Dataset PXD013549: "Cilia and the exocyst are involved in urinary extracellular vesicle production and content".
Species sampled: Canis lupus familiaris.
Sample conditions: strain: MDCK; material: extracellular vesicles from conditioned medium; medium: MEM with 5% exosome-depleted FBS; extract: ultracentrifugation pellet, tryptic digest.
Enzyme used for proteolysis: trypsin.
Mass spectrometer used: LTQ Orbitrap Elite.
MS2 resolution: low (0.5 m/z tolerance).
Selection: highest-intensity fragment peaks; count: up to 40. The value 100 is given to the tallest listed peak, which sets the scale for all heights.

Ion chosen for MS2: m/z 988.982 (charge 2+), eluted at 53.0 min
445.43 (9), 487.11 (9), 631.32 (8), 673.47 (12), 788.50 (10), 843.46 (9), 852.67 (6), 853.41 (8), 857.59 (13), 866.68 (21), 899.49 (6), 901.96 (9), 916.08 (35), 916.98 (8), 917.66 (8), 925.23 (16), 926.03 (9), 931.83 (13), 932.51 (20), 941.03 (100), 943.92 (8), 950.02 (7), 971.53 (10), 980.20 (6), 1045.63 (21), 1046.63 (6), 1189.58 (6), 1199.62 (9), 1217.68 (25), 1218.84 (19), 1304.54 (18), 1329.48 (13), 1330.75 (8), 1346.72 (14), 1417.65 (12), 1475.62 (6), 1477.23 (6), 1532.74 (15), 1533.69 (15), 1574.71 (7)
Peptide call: IC(cam)EVEEGDKEDIDKAVK (high, 99%)
Matched intensity: 58%; Backbone bonds with an ion: 13 of 16; Protein match: aldehyde dehydrogenase (NAD(+)) (ALDH1A1, A0A8C0RUB5); Location: 49-65; Protein's organism: Canis lupus; Observed mass: 1975.949 Da; Order taken from the database: I1-C2, G7-D8, K14-A15
Marked peaks: 445.43 -> y4, 673.47 -> y6, 788.50 -> y7, 917.66 -> y8, 1045.63 -> y9, 1217.68 -> y11, 1346.72 -> y12, 1475.62 -> y13, 1574.71 -> y14, 852.67 -> y15++, 631.32 -> b5, 1189.58 -> b10, 1304.54 -> b11, 1417.65 -> b12, 1532.74 -> b13, 866.68 -> b15++, 916.08 -> b16++, 899.49 -> y8-H2O, 1199.62 -> y11-H2O, 843.46 -> y15-H2O++, 932.51 -> y16++ or b8, 980.20 -> p-H2O++, 1046.63 -> y9 13C, 1218.84 -> y11 13C, 1533.69 -> b13 13C